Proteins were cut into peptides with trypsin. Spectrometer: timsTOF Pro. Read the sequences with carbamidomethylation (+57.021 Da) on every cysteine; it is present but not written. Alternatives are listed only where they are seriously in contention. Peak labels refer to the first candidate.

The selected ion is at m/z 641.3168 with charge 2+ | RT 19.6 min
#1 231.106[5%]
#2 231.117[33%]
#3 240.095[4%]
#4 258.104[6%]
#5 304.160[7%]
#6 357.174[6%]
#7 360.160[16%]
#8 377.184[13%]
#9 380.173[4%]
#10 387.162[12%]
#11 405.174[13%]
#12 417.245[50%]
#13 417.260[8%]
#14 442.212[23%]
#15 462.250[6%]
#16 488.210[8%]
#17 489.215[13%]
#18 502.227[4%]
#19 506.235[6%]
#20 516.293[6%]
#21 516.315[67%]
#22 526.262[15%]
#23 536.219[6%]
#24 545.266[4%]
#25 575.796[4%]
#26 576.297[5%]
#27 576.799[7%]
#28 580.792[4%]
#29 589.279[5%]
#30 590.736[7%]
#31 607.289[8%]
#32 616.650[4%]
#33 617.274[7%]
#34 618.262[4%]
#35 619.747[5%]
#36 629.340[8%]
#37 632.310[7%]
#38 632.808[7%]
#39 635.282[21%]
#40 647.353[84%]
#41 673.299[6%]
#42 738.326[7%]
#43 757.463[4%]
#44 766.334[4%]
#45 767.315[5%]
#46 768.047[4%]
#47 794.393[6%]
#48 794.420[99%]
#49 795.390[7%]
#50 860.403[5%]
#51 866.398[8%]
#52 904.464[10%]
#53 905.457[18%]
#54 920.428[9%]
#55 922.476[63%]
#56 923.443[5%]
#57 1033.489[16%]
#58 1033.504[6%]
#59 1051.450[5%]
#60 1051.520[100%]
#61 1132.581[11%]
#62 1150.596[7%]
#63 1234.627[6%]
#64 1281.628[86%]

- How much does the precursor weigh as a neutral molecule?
  Multiplying (m/z − 1.00728) by 2 gives a neutral mass of 1280.619 Da.

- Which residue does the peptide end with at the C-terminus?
  That is arginine (R).

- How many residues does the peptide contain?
  Residues: 10.

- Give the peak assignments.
    231.12 b2
  304.16 y2
  357.17 int(VEQ)
  360.16 b3
  387.16 int(EQF-H2O)
  405.17 int(EQF)
  417.25 y3
  488.21 b4
  516.32 y4
  526.26 y8^2
  536.22 int(EQFM)
  575.80 y9^2
  576.30 y9^2 M+1
  576.80 y9^2 M+2
  607.29 a5
  617.27 b5-H2O
  618.26 b5-NH3
  629.34 y5-H2O
  632.31 prec-H2O^2
  632.81 prec-NH3^2
  635.28 b5
  647.35 y5
  738.33 a6
  766.33 b6
  794.42 y6
  904.46 y7-H2O
  905.46 y7-NH3
  922.48 y7
  1033.50 y8-H2O
  1051.52 y8
  1132.58 y9-H2O
  1150.60 y9
  1281.63 prec

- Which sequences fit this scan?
  MVEQFMVLER - firm

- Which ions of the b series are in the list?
  b2, b3, b4, b5 and b6.